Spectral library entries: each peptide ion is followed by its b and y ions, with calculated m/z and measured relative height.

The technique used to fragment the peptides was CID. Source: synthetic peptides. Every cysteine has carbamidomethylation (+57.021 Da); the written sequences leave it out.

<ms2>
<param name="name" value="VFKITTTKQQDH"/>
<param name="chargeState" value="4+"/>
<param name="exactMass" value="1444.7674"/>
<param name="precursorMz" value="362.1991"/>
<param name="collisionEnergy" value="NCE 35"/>
<productMz>449.574 400.551 429.209 536.275 378.685 479.733 219.110 286.475 247.144 295.189 156.077 527.221 320.158 430.907 328.162 264.114 345.713 600.323 488.323 460.284 655.316 396.237 375.239 399.162 271.104 307.192 252.793 589.371 244.665 392.564 349.878 524.313 188.123 791.466 756.363 690.419 200.085 857.411 136.055</productMz>
<rel_int>100.0 12.6 7.2 6.6 3.0 2.7 2.2 1.3 1.2 0.9 0.9 0.7 0.6 0.6 0.5 0.5 0.5 0.5 0.4 0.3 0.2 0.2 0.2 0.2 0.2 0.2 0.2 0.1 0.1 0.1 0.1 0.1 0.1 0.1 0.1 0.1 0.1 0.1 0.1</rel_int>
<assignment>"y11+++" "y10+++" "y7++" "y9++" "y6++" "y8++" "y5+++" "y7+++" "b2" "b5++" "y1" "y4" "y8+++" "b11+++" "y5++" "y4++" "b6++" "y10++" "b4" "b8++" "y5" "b7++" "b3" "y3" "y2" "b8+++" "y6+++" "b5" "b4++" "b10+++" "b9+++" "b9++" "b3++" "b7" "y6" "b6" "y3++" "y7" "y2++"</assignment>
</ms2>

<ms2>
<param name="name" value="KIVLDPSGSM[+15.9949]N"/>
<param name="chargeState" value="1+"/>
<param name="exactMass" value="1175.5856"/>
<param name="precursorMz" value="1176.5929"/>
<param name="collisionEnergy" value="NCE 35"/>
<productMz>608.234 569.366 723.261 1044.539 897.504 836.345 753.451 935.414 810.472 1048.498 424.150 454.339 511.182 666.419 367.128 341.255</productMz>
<rel_int>100.0 28.4 12.8 10.9 8.3 5.7 5.5 5.0 4.9 3.6 1.5 1.2 0.7 0.5 0.3 0.2</rel_int>
<assignment>"y6" "b5" "y7" "b10" "b9" "y8" "b7" "y9" "b8" "y10" "y4" "b4" "y5" "b6" "y3" "b3"</assignment>
</ms2>

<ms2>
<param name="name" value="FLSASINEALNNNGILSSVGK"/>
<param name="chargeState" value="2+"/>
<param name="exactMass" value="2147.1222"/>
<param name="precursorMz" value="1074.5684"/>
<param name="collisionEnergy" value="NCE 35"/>
<productMz>1102.585 1286.706 1215.669 1529.792 590.351 988.542 477.267 874.499 1415.749 1274.638 1945.003 1671.870 760.456 1558.786 1642.876 944.492 1046.552 933.468 1160.595 390.235 703.435 1729.908 862.430 865.458 1758.902 619.345 1445.702 900.976 733.388 1887.977 494.775 506.261 348.192 303.203 708.378</productMz>
<rel_int>100.0 57.1 56.7 43.9 42.2 39.3 30.9 23.7 20.8 18.5 17.4 17.1 16.4 14.3 13.8 13.1 12.0 10.9 10.7 8.5 8.1 7.4 6.7 6.3 6.0 5.6 5.6 3.5 2.4 2.1 2.1 1.9 1.8 1.5 0.8</rel_int>
<assignment>"y11" "y13" "y12" "y15" "y6" "y10" "y5" "y9" "y14" "b12" "b19" "b16" "y8" "b15" "y16" "y19++" "b10" "b9" "b11" "y4" "y7" "y17" "b8" "y17++" "b17" "b6" "b14" "y18++" "b7" "y19" "y10++" "b5" "b3" "y3" "y14++"</assignment>
</ms2>

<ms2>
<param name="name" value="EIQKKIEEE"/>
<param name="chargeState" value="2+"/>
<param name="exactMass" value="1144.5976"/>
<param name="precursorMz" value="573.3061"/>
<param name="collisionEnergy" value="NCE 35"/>
<productMz>508.785 499.779 775.420 647.325 869.509 903.478 452.243 627.382 740.466 519.230 277.103 499.287 388.213 998.552 406.146 243.134 370.737 371.193 435.258 324.166 1016.562 314.195 250.147</productMz>
<rel_int>100.0 80.8 50.0 41.1 36.1 28.6 22.5 18.3 17.8 15.3 13.4 11.9 9.9 9.9 9.3 8.5 8.3 8.3 8.2 1.4 1.3 1.0 0.7</rel_int>
<assignment>"y8++" "b8++" "y6" "y5" "b7" "y7" "y7++" "b5" "b6" "y4" "y2" "b4" "y6++" "b8" "y3" "b2" "b6++" "b3" "b7++" "y5++" "y8" "b5++" "b4++"</assignment>
</ms2>

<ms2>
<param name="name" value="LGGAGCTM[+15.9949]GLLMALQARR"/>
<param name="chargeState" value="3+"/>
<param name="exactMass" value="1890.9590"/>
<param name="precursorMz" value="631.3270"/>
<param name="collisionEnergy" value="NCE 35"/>
<productMz>797.405 889.945 861.434 688.879 768.894 832.923 299.171 516.224 228.134 617.271 638.355 714.437 356.193 530.316 423.242 845.477 331.220 764.307 821.328 402.257 958.561 265.662 536.326 643.400 322.204 934.412 1249.574 1128.667 1047.496 1362.658 1178.537 1071.646</productMz>
<rel_int>100.0 67.8 46.6 31.4 30.3 20.0 5.5 4.5 3.9 3.1 3.1 2.7 2.4 1.4 1.4 0.9 0.8 0.6 0.5 0.5 0.4 0.4 0.3 0.3 0.2 0.2 0.2 0.1 0.1 0.1 0.1 0.1</rel_int>
<assignment>"y14++" "y17++" "y16++" "y12++" "y13++" "y15++" "b4" "b6" "b3" "b7" "y11++" "y6" "b5" "y4" "y7++" "y7" "y2" "b8" "b9" "y3" "y8" "y4++" "y9++" "y5" "y5++" "b10" "b13" "y10" "b11" "b14" "b12" "y9"</assignment>
</ms2>

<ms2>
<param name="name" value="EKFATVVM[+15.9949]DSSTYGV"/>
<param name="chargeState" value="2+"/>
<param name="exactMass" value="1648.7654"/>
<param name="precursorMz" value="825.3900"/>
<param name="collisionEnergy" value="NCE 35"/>
<productMz>974.414 875.345 775.435 766.851 676.366 1312.609 738.340 922.470 1174.530 1037.497 1073.482 338.171 728.310 1124.529 476.250 1211.561 613.283 577.298 1392.635 1245.567 439.219 656.808 405.213 526.251 258.145 606.284 1475.672 760.869 519.252 1532.694 388.221</productMz>
<rel_int>100.0 57.6 54.6 41.8 38.4 27.6 27.2 22.3 21.2 18.8 16.0 15.1 15.1 13.6 13.4 10.8 9.6 8.5 7.6 6.1 5.8 5.6 5.2 4.3 3.6 3.6 2.7 2.5 2.0 0.8 0.3</rel_int>
<assignment>"y9" "y8" "b7" "b14++" "b6" "b12" "b13++" "b8" "y11" "b9" "y10" "y3" "y7" "b10" "b4" "b11" "y6" "b5" "y13" "y12" "y4" "b12++" "b3" "y5" "b2" "b11++" "b13" "y14++" "b9++" "b14" "b7++"</assignment>
</ms2>

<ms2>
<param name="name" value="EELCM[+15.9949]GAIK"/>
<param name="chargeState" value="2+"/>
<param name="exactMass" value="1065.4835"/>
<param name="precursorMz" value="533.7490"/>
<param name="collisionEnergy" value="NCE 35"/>
<productMz>404.706 695.321 388.255 260.197 808.406 348.164 920.385 259.092 331.234 807.301 372.177 469.228 679.243 736.264 937.448 535.291 532.207</productMz>
<rel_int>100.0 84.1 53.6 36.2 28.8 22.8 13.8 10.4 5.4 3.8 3.0 2.8 2.3 1.4 0.4 0.3 0.2</rel_int>
<assignment>"y7++" "y6" "y4" "y2" "y7" "y6++" "b8" "b2" "y3" "b7" "b3" "y8++" "b5" "b6" "y8" "y5" "b4"</assignment>
</ms2>

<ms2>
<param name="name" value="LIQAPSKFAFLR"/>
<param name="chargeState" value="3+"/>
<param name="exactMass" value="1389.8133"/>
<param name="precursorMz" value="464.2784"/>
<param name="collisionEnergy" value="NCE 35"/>
<productMz>227.175 639.372 435.271 483.282 355.234 426.271 506.309 478.782 443.263 653.377 327.192 288.203 434.756 218.139 885.519 738.451 965.557 253.658 610.356 369.729 175.119 956.556 391.240 608.858 523.324 781.472 518.801 868.504 1103.625 1036.594</productMz>
<rel_int>100.0 65.1 63.9 61.0 39.6 27.6 18.3 17.9 14.3 11.6 10.3 10.2 5.3 5.2 5.1 5.1 4.6 3.3 2.9 2.6 2.3 2.1 2.1 1.9 1.2 1.1 1.0 0.9 0.2 0.2</rel_int>
<assignment>"b2" "y11++" "y3" "y8++" "b3" "b4" "y4" "b9++" "b8++" "y5" "y5++" "y2" "y7++" "y3++" "b8" "b7" "y8" "y4++" "b6" "b7++" "y1" "b9" "y6++" "b11++" "b5" "y6" "y9++" "y7" "b10" "y9"</assignment>
</ms2>

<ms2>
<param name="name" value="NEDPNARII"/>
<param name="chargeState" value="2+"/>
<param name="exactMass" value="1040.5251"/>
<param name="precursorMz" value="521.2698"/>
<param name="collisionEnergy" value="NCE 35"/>
<productMz>683.420 798.447 464.248 244.093 455.723 359.120 456.173 342.214 797.354 399.727 401.287 245.186 910.438 641.253 586.367 399.180 472.324 570.215 927.489 293.687</productMz>
<rel_int>100.0 89.9 56.4 49.6 47.0 30.5 19.4 13.2 11.8 11.0 9.3 9.0 5.5 5.2 4.7 4.1 3.9 1.2 0.7 0.3</rel_int>
<assignment>"y6" "y7" "y8++" "b2" "b8++" "b3" "b4" "y6++" "b7" "y7++" "y3" "y2" "b8" "b6" "y5" "b7++" "y4" "b5" "y8" "y5++"</assignment>
</ms2>

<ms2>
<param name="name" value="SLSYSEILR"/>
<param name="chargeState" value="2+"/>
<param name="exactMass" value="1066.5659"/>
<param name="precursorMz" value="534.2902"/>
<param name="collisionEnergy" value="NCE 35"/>
<productMz>867.457 617.362 780.377 780.425 201.123 288.155 288.203 434.232 401.287 893.461 175.119 451.219 530.330 667.293 490.774 390.716 309.184 980.541 538.251</productMz>
<rel_int>100.0 22.6 21.0 21.0 20.1 11.0 11.0 8.6 5.3 3.4 2.9 1.8 1.8 1.4 1.1 0.2 0.1 0.1 0.1</rel_int>
<assignment>"y7" "y5" "b7" "y6" "b2" "b3" "y2" "y7++" "y3" "b8" "y1" "b4" "y4" "b6" "y8++" "y6++" "y5++" "y8" "b5"</assignment>
</ms2>